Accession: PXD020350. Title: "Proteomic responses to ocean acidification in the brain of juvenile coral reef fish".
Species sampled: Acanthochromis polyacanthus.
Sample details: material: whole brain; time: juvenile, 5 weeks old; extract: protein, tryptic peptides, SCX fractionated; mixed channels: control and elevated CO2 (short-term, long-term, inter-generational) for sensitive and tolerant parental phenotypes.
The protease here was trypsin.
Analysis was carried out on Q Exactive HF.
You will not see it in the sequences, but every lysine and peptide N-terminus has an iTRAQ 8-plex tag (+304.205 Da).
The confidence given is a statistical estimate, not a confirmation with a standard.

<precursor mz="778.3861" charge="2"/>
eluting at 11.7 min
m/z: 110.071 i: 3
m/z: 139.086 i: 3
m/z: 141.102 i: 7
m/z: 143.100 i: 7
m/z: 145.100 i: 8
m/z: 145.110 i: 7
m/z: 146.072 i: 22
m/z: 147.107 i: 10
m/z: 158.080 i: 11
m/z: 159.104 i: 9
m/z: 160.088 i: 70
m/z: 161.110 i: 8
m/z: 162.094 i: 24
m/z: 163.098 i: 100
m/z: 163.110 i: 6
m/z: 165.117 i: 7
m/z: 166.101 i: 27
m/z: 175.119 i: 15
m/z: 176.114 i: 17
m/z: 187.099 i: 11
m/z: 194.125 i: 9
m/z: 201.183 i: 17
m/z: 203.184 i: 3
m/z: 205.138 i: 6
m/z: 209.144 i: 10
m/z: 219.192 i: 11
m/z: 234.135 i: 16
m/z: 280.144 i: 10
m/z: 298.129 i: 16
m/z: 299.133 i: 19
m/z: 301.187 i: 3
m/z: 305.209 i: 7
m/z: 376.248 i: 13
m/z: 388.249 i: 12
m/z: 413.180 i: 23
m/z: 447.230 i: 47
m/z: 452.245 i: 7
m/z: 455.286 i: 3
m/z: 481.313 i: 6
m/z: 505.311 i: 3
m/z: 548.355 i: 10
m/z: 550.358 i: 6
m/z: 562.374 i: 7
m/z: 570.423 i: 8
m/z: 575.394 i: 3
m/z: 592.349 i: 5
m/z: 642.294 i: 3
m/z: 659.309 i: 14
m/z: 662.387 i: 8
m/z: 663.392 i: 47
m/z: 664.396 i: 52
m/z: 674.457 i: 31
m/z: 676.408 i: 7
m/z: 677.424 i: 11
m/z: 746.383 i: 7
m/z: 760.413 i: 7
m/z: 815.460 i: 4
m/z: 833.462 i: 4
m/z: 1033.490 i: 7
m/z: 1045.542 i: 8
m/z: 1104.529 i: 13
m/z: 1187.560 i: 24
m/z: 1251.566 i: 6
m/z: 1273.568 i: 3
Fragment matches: 447.230 [y4], 175.119 [y1], 659.309 [y6], 1104.529 [y11], 1045.542 [b8-CH4SO], 452.245 [b1], 746.383 [prec-CH4SO++], 1033.490 [y10], 833.462 [b6-CH4SO]
Sequences that fit:
* M[Oxidation]ASSSLPDGSQR: highly likely
Elemental formula: C55[13C]7H106N19[15N]O24S; Theoretical neutral mass: 1554.7615 Da; Error: -2.5 ppm; Intensity explained: 13%; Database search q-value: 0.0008; Observed mass: 1554.758 Da; Residues the ladder does not order: S3-L6, P7-D8, G9-Q11